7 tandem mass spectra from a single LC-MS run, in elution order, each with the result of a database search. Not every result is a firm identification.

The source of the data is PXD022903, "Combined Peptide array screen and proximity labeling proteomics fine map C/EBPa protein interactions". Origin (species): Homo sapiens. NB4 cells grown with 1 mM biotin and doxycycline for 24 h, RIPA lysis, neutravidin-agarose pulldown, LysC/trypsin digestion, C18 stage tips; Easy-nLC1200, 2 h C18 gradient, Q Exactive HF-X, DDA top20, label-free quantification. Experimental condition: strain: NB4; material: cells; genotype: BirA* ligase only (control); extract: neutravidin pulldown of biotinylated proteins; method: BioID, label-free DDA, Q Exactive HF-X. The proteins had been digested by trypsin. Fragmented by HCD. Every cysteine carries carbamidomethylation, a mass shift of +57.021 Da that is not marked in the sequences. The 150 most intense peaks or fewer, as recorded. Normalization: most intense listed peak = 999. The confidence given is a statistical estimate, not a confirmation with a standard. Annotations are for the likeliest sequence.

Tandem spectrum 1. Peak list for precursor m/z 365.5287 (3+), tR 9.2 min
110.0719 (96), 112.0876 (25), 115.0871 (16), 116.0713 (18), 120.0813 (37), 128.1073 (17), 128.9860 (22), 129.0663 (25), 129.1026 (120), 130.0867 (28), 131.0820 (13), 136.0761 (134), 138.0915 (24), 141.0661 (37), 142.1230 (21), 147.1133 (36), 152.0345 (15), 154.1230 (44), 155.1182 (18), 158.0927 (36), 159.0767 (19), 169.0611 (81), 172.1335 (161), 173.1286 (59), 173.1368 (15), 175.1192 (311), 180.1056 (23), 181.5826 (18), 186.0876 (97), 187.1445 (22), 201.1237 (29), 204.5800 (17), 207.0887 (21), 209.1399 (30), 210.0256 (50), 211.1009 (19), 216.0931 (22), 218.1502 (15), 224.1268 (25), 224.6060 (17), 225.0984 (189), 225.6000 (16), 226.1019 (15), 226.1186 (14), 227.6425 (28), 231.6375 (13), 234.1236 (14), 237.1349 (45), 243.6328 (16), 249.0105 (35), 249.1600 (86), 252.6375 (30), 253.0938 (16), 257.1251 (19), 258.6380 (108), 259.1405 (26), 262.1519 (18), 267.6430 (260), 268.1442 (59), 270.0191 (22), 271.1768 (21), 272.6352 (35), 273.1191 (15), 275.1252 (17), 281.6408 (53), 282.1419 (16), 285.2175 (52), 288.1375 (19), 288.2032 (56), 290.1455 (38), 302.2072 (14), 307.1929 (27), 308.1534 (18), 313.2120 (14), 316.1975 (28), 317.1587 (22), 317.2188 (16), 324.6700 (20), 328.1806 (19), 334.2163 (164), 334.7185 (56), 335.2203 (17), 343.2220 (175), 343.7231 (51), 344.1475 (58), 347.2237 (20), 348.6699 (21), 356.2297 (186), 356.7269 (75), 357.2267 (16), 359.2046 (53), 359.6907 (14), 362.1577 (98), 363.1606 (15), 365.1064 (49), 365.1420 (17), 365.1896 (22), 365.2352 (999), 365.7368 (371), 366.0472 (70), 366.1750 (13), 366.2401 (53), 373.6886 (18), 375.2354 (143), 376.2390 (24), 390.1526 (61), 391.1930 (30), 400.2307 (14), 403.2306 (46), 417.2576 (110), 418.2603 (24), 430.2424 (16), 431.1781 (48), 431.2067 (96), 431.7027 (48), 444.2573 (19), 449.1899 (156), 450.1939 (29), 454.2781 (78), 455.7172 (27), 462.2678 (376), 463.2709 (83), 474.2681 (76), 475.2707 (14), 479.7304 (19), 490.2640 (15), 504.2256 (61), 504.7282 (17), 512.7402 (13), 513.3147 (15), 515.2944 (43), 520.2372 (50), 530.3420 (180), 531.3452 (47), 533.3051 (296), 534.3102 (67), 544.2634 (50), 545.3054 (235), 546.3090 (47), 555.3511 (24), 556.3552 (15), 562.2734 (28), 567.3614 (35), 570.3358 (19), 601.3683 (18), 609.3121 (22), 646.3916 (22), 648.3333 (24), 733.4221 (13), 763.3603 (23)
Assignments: y1 = 175.1192, y2 = 288.2032, y3 = 375.2354, y4 = 462.2678, y4^2 = 231.6375, y5 = 533.3051, y6 = 646.3916, y7 = 733.4221, b2 = 225.0984, b3 = 362.1577, b3^2 = 181.5826, b4 = 449.1899, b5 = 562.2734, b5^2 = 281.6408, b6^2 = 317.1587, y1-NH3 = 158.0927, y2-NH3 = 271.1768, y3-H2O = 357.2267, y4-H2O = 444.2573, y5-H2O = 515.2944, b2-H2O = 207.0887, b3-H2O = 344.1475, b4-H2O = 431.1781, b4-H2O^2 = 216.0931, b5-H2O = 544.2634, b5-H2O^2 = 272.6352, b6-H2O^2 = 308.1534, immonium H = 110.0719, immonium R-NH3 = 112.0876, b2 isotope = 226.1019, b5^2 isotope = 282.1419, b3 isotope = 363.1606, y3 isotope = 376.2390, b4 isotope = 450.1939, y4 isotope = 463.2709, y5 isotope = 534.3102
Putative peptide: SHHSLASSLR
Confidence: 99%
Modifications: none; Theoretical neutral mass: 1093.5629 Da; Explained intensity: 29%; Cleavages seen: 8 of 9

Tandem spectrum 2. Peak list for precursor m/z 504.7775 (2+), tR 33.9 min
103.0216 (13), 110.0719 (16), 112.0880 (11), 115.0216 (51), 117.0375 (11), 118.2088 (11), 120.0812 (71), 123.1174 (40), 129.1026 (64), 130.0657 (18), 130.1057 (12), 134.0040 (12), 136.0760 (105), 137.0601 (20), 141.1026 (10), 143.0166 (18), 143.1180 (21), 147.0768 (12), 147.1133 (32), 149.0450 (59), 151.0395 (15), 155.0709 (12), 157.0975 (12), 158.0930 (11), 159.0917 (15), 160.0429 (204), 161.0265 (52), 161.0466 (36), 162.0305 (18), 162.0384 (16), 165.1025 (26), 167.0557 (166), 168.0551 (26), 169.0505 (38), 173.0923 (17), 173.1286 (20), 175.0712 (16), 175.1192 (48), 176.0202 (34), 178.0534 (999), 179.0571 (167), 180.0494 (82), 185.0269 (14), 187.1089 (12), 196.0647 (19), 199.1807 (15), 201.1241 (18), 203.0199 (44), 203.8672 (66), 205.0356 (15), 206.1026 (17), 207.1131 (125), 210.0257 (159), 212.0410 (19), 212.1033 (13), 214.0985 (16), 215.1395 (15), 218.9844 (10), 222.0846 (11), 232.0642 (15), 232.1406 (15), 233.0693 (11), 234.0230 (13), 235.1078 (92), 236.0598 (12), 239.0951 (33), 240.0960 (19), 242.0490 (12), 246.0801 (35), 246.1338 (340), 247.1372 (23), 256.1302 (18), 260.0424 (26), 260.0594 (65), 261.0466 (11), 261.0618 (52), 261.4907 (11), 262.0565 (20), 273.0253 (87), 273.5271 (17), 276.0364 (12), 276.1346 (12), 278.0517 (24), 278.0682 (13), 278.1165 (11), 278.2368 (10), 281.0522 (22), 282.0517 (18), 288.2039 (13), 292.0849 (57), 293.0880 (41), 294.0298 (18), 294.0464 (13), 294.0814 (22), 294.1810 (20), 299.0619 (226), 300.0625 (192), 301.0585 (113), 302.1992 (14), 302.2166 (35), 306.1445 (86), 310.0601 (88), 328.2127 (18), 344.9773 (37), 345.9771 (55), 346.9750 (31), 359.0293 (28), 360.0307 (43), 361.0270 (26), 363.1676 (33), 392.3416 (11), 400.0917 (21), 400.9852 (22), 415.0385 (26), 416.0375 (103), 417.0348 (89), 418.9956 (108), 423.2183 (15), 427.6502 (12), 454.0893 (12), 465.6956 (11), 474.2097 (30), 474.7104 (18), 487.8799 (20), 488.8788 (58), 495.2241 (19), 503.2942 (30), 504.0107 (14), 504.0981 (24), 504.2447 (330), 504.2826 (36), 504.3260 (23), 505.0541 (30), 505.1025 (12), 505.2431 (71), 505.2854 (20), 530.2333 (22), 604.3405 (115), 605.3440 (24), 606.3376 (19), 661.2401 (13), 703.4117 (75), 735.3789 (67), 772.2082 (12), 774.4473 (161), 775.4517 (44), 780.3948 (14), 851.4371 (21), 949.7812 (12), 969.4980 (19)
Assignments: y1 = 175.1192, y2 = 288.2039, y7 = 703.4117, y8 = 774.4473, b2 = 235.1078, b3 = 306.1445, y1-NH3 = 158.0930, a2 = 207.1131, immonium R-NH3 = 112.0880, immonium F = 120.0812, y8 isotope = 775.4517
Putative peptide: SFASGSALIR
Confidence: 90%
Modifications: none; Theoretical neutral mass: 1007.5400 Da; Explained intensity: 10%; Cleavages seen: 4 of 9

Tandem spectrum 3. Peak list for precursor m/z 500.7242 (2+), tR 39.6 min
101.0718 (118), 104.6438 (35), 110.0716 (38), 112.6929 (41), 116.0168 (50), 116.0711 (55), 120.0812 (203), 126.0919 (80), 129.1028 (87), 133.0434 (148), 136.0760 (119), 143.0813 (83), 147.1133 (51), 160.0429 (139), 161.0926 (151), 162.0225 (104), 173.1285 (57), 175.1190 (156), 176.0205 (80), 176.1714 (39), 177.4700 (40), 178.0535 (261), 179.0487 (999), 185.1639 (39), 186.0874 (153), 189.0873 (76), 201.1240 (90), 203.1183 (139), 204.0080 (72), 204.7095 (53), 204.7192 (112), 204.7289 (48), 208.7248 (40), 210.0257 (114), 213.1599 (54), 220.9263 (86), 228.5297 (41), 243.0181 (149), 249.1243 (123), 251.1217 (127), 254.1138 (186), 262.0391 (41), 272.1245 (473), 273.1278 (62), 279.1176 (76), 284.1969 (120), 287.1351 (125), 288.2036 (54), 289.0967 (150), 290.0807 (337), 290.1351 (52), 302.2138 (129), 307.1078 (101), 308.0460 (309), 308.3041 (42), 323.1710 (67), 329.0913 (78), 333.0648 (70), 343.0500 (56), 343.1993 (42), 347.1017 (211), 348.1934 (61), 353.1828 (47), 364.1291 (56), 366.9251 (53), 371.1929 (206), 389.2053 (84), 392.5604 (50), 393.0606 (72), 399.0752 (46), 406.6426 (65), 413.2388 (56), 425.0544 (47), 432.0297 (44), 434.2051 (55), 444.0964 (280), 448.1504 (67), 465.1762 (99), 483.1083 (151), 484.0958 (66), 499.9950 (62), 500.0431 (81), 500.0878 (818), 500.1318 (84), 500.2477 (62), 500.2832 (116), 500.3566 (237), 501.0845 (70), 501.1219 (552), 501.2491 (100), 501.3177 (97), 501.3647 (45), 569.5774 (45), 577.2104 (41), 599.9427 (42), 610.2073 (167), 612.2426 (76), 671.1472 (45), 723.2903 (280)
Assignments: none made
Putative peptide: no peptide assigned

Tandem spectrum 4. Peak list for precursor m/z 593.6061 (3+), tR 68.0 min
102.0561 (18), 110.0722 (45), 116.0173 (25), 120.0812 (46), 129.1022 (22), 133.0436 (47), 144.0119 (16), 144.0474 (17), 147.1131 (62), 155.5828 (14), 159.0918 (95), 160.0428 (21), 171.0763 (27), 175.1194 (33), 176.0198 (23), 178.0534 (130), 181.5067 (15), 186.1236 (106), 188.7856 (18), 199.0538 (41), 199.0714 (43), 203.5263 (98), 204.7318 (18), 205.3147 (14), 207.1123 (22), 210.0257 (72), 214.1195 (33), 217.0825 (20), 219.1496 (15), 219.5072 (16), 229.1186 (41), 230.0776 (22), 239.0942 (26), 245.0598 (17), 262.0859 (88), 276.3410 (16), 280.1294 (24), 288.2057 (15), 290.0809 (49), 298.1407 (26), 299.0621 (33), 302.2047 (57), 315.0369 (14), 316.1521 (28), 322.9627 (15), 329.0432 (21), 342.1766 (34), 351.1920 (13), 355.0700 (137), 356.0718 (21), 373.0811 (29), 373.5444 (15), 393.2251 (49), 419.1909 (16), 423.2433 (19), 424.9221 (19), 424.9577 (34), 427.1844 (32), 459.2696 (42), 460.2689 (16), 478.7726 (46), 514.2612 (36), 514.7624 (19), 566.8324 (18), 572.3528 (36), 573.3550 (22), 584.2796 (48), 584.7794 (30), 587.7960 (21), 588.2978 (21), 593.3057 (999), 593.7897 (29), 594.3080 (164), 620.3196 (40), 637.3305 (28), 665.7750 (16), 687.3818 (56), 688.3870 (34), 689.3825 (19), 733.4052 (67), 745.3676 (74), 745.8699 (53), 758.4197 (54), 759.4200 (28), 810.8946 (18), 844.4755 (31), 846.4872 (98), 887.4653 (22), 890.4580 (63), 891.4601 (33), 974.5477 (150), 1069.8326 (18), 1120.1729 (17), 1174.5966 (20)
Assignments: y1 = 147.1131, y7 = 890.4580, y8^2 = 514.2612, y9^2 = 587.7960, y10^2 = 637.3305, y12^2 = 745.3676, b2 = 290.0809, y1-H2O = 129.1022, a1 = 133.0436, a2 = 262.0859, int(SEV-H2O) = 298.1407, int(SEV) = 316.1521, immonium E = 102.0561, immonium H = 110.0722, immonium F = 120.0812, immonium W = 159.0918, y8^2 isotope = 514.7624, y9^2 isotope = 588.2978, y12^2 isotope = 745.8699, y7 isotope = 891.4601
Putative peptide: CESEVFHACINWVK
Confidence: 90%
Modifications: only the fixed ones; Theoretical neutral mass: 1777.7916 Da; Explained intensity: 19%; Cleavages seen: 6 of 13
Probably co-isolated: NVQILNMVTR/2 at m/z 594.33, with y1 = 175.1194, b2 = 214.1195, b3 = 342.1766, y5 = 620.3196, y6 = 733.4052, y7 = 846.4872, y8 = 974.5477

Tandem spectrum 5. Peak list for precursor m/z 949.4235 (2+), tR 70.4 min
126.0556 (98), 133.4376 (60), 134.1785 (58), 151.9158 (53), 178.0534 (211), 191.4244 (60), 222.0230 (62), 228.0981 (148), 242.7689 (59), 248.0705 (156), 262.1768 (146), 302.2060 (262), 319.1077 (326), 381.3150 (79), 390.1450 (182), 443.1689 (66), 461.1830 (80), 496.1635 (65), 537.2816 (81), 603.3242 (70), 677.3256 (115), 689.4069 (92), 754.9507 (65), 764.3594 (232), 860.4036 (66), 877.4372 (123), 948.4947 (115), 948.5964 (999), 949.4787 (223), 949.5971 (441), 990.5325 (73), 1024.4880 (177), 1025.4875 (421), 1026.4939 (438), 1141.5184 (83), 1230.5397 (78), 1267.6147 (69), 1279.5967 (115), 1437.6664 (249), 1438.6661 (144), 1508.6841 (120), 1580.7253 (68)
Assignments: none made
Putative peptide: unassigned

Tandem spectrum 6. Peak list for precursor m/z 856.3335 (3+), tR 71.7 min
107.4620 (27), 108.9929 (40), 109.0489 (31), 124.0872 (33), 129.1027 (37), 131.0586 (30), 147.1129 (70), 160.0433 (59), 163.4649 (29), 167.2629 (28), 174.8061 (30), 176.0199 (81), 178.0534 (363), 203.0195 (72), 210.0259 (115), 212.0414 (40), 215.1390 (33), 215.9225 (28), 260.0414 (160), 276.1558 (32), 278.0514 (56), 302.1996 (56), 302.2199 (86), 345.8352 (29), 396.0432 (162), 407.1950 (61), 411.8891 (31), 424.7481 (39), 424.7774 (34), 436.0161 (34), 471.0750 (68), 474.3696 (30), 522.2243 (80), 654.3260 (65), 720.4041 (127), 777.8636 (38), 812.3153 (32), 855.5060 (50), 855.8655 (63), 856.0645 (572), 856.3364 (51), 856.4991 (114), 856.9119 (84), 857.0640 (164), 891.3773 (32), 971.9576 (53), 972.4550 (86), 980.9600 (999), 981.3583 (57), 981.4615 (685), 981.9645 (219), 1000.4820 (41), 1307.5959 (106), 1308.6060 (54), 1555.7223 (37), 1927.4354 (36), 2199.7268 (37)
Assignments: none made
Putative peptide: no peptide assigned

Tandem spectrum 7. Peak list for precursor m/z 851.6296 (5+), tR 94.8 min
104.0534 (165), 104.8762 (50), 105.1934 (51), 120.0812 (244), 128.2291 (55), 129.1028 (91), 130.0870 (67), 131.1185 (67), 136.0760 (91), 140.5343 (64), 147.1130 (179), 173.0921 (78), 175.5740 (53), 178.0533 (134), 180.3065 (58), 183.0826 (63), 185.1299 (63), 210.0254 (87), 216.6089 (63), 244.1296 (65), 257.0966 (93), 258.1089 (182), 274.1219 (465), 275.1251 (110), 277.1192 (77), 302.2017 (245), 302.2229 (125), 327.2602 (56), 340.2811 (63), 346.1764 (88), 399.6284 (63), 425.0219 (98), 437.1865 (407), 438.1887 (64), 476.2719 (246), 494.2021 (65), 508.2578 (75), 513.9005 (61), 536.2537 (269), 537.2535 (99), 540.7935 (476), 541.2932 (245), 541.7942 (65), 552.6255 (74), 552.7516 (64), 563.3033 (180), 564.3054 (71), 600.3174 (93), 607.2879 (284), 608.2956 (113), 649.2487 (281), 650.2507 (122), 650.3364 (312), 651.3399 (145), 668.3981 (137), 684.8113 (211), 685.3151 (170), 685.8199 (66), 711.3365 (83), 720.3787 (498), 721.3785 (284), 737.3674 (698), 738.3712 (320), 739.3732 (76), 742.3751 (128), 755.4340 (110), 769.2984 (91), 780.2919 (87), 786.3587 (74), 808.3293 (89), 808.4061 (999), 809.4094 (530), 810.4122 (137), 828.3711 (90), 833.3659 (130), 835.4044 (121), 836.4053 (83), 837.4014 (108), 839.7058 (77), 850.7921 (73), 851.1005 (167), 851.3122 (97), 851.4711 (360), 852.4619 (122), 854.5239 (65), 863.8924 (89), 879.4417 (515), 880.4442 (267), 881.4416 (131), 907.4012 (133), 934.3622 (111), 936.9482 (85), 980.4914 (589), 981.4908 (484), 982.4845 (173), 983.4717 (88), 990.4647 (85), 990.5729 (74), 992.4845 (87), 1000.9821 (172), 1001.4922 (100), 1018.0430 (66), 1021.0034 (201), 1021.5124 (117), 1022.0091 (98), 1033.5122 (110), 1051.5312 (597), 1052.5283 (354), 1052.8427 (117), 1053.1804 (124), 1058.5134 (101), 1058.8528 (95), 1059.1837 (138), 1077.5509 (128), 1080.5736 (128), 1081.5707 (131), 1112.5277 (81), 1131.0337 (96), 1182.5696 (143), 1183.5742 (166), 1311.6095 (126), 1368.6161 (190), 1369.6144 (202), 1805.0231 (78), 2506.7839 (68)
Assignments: none made
Putative peptide: no confident match
Some peaks fit a peptide that may have been co-isolated: LCYVALDFEQEMATAASSSSLEK/3 at m/z 850.73, with y1 = 147.1130, b2 = 274.1219, b3 = 437.1865, y4 = 476.2719, b4 = 536.2537, y5 = 563.3033, b5 = 607.2879, y6 = 650.3364, b6 = 720.3787, y7 = 737.3674, y8 = 808.4061, b7 = 835.4044, y9 = 879.4417, y10 = 980.4914, y11 = 1051.5312, y12 = 1182.5696, y13 = 1311.6095, b11 = 1368.6161